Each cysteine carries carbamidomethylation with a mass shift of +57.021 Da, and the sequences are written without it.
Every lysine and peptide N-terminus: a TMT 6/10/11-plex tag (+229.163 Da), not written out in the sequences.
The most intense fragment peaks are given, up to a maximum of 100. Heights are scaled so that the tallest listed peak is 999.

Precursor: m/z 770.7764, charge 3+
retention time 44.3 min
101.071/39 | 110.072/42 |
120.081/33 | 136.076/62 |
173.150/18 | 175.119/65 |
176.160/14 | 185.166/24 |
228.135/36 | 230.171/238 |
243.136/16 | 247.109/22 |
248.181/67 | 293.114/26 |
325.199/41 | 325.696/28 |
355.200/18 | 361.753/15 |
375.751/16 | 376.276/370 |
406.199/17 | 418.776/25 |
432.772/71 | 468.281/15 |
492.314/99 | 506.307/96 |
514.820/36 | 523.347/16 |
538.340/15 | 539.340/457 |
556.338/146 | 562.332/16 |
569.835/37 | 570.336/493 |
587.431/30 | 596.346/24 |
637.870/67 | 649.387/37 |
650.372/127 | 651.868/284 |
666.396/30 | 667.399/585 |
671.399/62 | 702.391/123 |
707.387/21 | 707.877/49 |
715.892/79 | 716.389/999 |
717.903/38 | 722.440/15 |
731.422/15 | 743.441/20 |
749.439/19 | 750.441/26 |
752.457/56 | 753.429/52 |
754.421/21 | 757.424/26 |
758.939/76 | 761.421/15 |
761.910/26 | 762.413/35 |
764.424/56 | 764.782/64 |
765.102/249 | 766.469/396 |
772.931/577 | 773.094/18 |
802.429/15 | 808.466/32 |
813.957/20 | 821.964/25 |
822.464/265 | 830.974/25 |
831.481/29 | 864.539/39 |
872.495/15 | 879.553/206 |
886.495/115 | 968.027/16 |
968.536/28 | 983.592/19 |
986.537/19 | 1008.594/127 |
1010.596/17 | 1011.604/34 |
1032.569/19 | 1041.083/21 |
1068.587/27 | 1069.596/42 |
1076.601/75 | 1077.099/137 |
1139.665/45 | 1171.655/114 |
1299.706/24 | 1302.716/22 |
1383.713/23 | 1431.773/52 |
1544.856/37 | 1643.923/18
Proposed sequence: KYNFQYELVQYK (very strong, 99%)
Precursor error: +2.0 ppm; Share of listed intensity explained: 73%; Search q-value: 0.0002; Precursor neutral mass: 2309.307 Da
What each peak is: y1 (376.276), y2 (539.340), y3 (667.399), y4 (766.469), y5 (879.553), y6 (1008.594), y7 (1171.655), y8 (1299.706), b1 (587.431), b2²⁺ (375.751), b3 (864.539), b3²⁺ (432.772), b4 (1011.604), b4²⁺ (506.307), b5 (1139.665), b5²⁺ (570.336), b6²⁺ (651.868), b7 (1431.773), b7²⁺ (716.389), b8 (1544.856), b8²⁺ (772.931), b9 (1643.923), b9²⁺ (822.464), b10²⁺ (886.495), b11²⁺ (968.027), y3-H2O (649.387), y4-NH3 (749.439), b7-H2O²⁺ (707.387), b7-NH3²⁺ (707.877), b8-NH3²⁺ (764.424), b9-NH3²⁺ (813.957), parent-NH3³⁺ (765.102), internal VQ (228.135), internal EL (243.136), internal YE (293.114), internal YEL (406.199), Imm-Q (101.071), Imm-F (120.081), Imm-Y (136.076), tag ion (230.171), b11²⁺ 13C (968.536)

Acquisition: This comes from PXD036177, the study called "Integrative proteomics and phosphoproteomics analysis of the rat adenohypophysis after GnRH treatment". The sample was obtained from Rattus norvegicus. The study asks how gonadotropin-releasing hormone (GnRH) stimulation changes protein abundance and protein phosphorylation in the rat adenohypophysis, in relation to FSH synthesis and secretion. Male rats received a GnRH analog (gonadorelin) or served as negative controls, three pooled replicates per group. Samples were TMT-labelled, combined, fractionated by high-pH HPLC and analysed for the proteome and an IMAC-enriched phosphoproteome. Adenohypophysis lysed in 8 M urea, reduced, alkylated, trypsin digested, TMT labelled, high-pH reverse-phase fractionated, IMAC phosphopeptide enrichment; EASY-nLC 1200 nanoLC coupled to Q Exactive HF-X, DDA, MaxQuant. Experimental condition: material: adenohypophysis; multiplexed conditions: negative control and GnRH (gonadorelin) treated. Proteins were cut into peptides with trypsin. Acquired with HCD fragmentation.